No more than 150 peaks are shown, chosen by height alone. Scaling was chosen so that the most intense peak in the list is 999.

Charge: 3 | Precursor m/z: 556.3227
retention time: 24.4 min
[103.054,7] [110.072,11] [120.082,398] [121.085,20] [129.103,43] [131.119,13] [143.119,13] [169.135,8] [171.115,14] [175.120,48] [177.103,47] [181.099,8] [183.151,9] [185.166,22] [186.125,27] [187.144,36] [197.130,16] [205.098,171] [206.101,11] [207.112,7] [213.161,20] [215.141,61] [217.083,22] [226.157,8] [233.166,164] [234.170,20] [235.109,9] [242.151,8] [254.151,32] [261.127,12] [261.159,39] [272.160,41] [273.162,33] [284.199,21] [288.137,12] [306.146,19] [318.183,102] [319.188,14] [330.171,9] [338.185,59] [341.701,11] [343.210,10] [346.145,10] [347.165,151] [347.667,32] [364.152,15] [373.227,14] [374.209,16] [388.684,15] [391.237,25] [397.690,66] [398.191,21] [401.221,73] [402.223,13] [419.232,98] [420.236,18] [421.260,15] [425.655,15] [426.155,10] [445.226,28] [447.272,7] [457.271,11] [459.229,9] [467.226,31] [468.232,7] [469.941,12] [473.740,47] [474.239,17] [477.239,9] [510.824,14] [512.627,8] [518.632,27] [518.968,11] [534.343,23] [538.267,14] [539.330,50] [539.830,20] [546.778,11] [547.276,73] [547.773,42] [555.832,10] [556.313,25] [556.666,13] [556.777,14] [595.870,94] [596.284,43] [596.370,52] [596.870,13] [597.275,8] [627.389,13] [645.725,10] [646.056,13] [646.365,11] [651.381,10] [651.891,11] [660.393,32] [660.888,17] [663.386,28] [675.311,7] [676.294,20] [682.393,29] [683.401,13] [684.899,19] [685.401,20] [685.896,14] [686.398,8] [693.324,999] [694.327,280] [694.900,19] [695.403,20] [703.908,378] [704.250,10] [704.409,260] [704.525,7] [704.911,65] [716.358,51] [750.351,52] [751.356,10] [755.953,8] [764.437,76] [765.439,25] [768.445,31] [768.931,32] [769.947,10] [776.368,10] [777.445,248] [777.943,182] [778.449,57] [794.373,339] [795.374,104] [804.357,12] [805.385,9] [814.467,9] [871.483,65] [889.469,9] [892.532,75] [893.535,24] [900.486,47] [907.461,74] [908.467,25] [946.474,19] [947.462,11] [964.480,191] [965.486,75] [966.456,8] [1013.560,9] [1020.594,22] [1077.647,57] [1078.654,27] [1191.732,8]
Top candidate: IFSEIGKKTELFVR
Certainty: very likely
Lower-ranked matches: n/a
Formula: C78H127N19O21
Theoretical neutral mass: 1665.9454 Da
Precursor error: +0.5 ppm
Intensity explained: 37%
Observed mass: 1665.946 Da
Order not shown by the fragments: G6-K7, F12-V13
Annotated peaks:
- imm(F), 120.08
- imm(F) isotope, 121.09
- y1, 175.12
- a2, 233.17
- a2 isotope, 234.17
- b2, 261.16
- internal-SEI, 330.17
- internal-FSE-H2O, 346.15
- internal-FSE, 364.15
- y6-NH3^2+, 374.21
- y3, 421.26
- b4-H2O, 459.23
- b4, 477.24
- y13^3+, 518.63
- y13^3+ isotope, 518.97
- y4, 534.34
- y9^2+, 539.33
- y9^2+ isotope, 539.83
- y10^2+, 595.87
- y10^2+ isotope, 596.37
- y10^2+ 2nd isotope, 596.87
- y5-NH3, 646.37
- y11-H2O^2+, 651.38
- y11^2+, 660.39
- y5, 663.39
- y12-H2O^2+, 694.90
- y12-H2O^2+ isotope, 695.40
- y12^2+, 703.91
- y12^2+ isotope, 704.41
- y12^2+ 2nd isotope, 704.91
- y6, 764.44
- y6 isotope, 765.44
- y13-H2O^2+, 768.45
- y13-NH3^2+, 768.93
- y13^2+, 777.45
- y13^2+ isotope, 777.94
- y13^2+ 2nd isotope, 778.45
- y7, 892.53
- y7 isotope, 893.54
- y9, 1077.65
- y9 isotope, 1078.65
Likely also present: FGLTPEEYR, 2+, precursor 556.28. Ions: b2 205.10, b3 318.18, y2 338.19, b4 419.23, y3 467.23, y5 693.32, y6 794.37, y7 907.46, y8 964.48

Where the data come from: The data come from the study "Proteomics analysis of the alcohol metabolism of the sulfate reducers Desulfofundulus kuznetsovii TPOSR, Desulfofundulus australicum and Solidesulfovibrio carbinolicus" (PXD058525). The sample: material: cells; genotype: wild type; treatment: electron donor: ethanol; dose: 20 mM; medium: sulfate basal medium with cobalt and vitamin B12; time: mid-exponential phase. Protease: trypsin. The fragmentation method was HCD, and the measurements were made on Orbitrap Exploris 480.